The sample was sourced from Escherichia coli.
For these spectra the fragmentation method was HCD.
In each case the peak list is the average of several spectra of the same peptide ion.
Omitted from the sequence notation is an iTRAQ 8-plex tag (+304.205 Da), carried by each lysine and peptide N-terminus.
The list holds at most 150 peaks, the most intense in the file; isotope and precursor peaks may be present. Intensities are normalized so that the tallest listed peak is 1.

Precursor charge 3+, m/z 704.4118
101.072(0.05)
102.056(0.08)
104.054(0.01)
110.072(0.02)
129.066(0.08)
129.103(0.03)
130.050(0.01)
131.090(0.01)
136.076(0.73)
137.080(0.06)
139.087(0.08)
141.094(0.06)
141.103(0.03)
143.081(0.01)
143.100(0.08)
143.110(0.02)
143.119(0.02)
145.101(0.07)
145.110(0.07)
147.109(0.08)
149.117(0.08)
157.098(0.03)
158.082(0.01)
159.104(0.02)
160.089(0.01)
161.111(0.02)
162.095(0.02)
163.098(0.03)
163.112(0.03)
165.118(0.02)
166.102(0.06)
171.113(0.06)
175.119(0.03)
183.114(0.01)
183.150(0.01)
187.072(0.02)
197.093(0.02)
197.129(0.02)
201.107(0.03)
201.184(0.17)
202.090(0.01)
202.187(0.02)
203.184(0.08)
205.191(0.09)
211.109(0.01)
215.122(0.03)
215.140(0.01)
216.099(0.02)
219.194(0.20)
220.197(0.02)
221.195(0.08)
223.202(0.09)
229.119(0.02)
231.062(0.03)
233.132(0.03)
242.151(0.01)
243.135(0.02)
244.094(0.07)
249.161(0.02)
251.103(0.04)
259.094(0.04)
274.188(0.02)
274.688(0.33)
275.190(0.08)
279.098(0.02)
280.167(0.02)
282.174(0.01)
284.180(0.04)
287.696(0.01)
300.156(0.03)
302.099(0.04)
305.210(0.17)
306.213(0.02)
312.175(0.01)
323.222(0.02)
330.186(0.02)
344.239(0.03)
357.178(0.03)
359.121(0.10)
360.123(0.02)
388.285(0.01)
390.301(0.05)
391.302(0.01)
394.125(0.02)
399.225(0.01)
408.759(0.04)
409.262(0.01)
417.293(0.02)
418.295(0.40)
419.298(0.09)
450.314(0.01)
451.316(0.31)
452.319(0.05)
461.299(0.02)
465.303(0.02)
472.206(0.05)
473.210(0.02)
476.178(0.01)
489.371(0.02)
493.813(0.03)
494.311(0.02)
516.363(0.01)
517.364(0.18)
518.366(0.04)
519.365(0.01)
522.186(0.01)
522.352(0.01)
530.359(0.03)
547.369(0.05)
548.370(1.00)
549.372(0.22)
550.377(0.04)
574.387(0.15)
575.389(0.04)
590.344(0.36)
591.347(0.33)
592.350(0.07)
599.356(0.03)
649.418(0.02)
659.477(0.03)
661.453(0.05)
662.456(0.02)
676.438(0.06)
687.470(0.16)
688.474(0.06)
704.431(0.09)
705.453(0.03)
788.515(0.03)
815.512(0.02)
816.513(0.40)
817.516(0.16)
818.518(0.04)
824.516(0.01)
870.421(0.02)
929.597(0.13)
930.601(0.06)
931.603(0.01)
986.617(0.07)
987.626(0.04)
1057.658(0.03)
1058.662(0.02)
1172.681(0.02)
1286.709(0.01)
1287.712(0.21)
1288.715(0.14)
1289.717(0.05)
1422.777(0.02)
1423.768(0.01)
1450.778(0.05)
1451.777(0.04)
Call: IVGLEIGADDYIPK
Conf.: 98%
Modified residues: only the fixed ones | Explained intensity: 66% | Bond coverage: 13 of 13 | Protein match: DNA-binding dual transcriptional regulator OmpR (ompR, P0AA16) | Protein positions: 92-105 | Order taken from the database: none
Fragment ions:
451.316	y1 +K
548.370	y2 +P
274.688	y2²⁺
661.453	y3 +I
824.516	y4 +Y
418.295	b1 +I
517.364	b2 +V
574.387	b3 +G
687.470	b4 +L
816.513	b5 +E
929.597	b6 +I
986.617	b7 +G
1057.658	b8 +A
1172.681	b9 +D
1287.712	b10 +D
1450.778	b11 +Y
530.359	y2-H2O
390.301	a1
489.371	a2
659.477	a4
788.515	a5
1422.777	a11
101.072	internal GA-CO
129.066	internal GA
129.103	internal VG-CO
143.119	internal GL-CO
157.098	internal VG
171.113	internal GL
187.072	internal AD
215.140	internal LE-CO
231.062	internal DD
242.151	internal IGA
243.135	internal LE
244.094	internal GAD
251.103	internal DY-CO
279.098	internal DY
300.156	internal GLE
302.099	internal ADD
357.178	internal IGAD
359.121	internal GADD
394.125	internal DDY
399.225	internal VGLE
102.056	immonium E
136.076	immonium Y
305.210	intact tag
137.080	immonium Y M+1
275.190	y2²⁺ M+1
306.213	intact tag M+1
360.123	internal GADD M+1
391.302	a1 M+1
419.298	b1 M+1
452.319	y1 M+1
518.366	b2 M+1
519.365	b2 M+2
549.372	y2 M+1
550.377	y2 M+2
575.389	b3 M+1
662.456	y3 M+1
688.474	b4 M+1
817.516	b5 M+1
818.518	b5 M+2
930.601	b6 M+1
931.603	b6 M+2
987.626	b7 M+1
1058.662	b8 M+1
1288.715	b10 M+1
1289.717	b10 M+2
1423.768	a11 M+1
1451.777	b11 M+1